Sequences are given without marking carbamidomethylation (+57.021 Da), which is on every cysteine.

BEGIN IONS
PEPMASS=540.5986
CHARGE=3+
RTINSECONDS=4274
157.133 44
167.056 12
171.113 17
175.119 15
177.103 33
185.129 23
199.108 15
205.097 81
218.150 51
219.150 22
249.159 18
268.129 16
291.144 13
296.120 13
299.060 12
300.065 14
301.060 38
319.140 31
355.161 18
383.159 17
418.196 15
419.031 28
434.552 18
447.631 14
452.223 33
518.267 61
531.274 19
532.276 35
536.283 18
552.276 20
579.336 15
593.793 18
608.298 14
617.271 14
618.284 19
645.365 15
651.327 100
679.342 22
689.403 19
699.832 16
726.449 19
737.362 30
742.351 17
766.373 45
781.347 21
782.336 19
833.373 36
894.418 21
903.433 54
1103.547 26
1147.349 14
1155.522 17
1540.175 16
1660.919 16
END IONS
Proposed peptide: FGNPTSLHSFGQEAK
Reliability: almost certain, 99%
Modified residues: none
Precursor mass error: +0.0 ppm
Share of listed intensity explained: 47%
Backbone bonds with an ion: 8 of 14
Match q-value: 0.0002
What each peak is: {"171.113": "PT-CO internal", "177.103": "a2", "199.108": "PT internal", "205.097": "b2", "218.150": "y2", "291.144": "a3", "319.140": "b3", "434.552": "y12 3+", "452.223": "y8 2+", "532.276": "y5", "536.283": "PTSLH internal", "552.276": "y10 2+", "593.793": "y11-H2O 2+", "651.327": "y12 2+", "679.342": "y6", "699.832": "y13-NH3 2+", "766.373": "y7", "903.433": "y8", "1103.547": "y10"}

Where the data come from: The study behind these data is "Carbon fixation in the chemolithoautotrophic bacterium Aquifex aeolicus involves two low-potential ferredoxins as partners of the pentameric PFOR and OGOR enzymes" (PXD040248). Species of origin: Aquifex aeolicus. Sample details: strain: VF5; material: cells; medium: SME mineral medium with H2/CO2 and thiosulfate; time: late exponential phase; extract: soluble fraction. Protein cleavage by trypsin. How were the spectra acquired? On Q Exactive, using HCD.